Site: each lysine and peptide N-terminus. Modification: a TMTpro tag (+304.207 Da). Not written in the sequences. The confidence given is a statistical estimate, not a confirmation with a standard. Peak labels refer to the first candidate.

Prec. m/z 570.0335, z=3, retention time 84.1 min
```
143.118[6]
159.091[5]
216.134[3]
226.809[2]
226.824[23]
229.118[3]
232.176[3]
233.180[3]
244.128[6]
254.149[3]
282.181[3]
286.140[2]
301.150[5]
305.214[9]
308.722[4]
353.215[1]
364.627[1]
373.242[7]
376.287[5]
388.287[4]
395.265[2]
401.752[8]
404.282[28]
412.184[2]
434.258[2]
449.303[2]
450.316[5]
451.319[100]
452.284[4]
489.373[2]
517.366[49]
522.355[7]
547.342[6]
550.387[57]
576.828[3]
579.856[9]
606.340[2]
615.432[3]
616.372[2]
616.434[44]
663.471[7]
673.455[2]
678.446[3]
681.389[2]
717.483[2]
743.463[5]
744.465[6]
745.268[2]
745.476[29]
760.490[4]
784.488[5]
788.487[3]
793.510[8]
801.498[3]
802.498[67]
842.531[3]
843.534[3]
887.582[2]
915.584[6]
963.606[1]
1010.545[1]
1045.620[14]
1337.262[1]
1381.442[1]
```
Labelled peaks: 451.32 = y1 +K, 522.36 = y2 +A, 793.51 = y5 +IGT, 517.37 = b2 +LV, 616.43 = b3 +V, 673.46 = b4 +G, 802.50 = b5 +E, 915.58 = b6 +L, 784.49 = b5-H2O, 489.37 = a2, 887.58 = a6, 286.14 = int. VGE, 305.21 = cleaved tag
Assignment: LVVGELIGTAK
Probability correct: 60%
Alternatives: LVVGLEIGTAK (10%)
Observed mass: 1707.079 Da

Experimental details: The enzyme used for digestion was trypsin. Measurements were performed with Orbitrap Fusion Lumos as the instrument.